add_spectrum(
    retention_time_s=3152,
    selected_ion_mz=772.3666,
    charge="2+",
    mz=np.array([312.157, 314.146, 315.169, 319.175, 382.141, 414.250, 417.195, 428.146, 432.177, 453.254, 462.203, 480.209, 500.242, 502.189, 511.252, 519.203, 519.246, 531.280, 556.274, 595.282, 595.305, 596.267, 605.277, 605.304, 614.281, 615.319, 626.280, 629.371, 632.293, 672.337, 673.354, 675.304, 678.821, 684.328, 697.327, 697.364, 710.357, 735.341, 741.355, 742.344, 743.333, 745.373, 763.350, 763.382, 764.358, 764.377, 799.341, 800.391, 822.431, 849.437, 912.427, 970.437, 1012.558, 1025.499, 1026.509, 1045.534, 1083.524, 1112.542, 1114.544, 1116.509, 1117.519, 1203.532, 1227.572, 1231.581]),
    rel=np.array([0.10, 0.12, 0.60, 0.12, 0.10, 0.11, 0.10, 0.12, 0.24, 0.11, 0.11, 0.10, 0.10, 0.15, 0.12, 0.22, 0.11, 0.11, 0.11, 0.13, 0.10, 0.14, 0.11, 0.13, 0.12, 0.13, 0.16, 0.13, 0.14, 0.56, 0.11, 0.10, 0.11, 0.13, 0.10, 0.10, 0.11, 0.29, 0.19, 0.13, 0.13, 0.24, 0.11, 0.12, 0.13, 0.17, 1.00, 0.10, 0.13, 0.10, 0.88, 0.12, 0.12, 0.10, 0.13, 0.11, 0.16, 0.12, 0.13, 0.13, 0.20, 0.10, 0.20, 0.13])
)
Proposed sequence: TSQDSLLGM[Oxidation]EFSGR
Est. probability: 99%
Next best: none close
Modified residues: oxidation on M9; Error: +13.1 ppm; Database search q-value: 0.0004; Source protein: Fatty acid synthase (FASN, P49327); Position in protein: 1593-1606; Specificity: one end was not made by the enzyme
Annotation: y3 = 319.18 | b4 = 432.18 | b5 = 519.20 | y5 = 595.28 | y11-H2O 2+ = 605.28 | y11 2+ = 614.28 | b6 = 632.29 | y7-CH4SO = 735.34 | b7 = 745.37 | p-H2O 2+ = 763.35 | y7 = 799.34 | y8 = 912.43 | y9 = 1025.50 | y10 = 1112.54 | y11 = 1227.57

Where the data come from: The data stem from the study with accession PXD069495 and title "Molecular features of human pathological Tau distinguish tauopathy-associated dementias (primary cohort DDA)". The sample derives from Homo sapiens. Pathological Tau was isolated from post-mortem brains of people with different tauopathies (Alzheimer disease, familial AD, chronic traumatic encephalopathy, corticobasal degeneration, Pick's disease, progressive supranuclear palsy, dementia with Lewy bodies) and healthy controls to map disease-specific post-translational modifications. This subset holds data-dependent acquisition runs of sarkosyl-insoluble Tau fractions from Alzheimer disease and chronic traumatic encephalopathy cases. Conditions of this sample: material: cerebral cortex; clinical group: Alzheimer disease; extract: sarkosyl-insoluble fraction. Protein digestion was performed with trypsin. The experiment used timsTOF Pro as its mass spectrometer.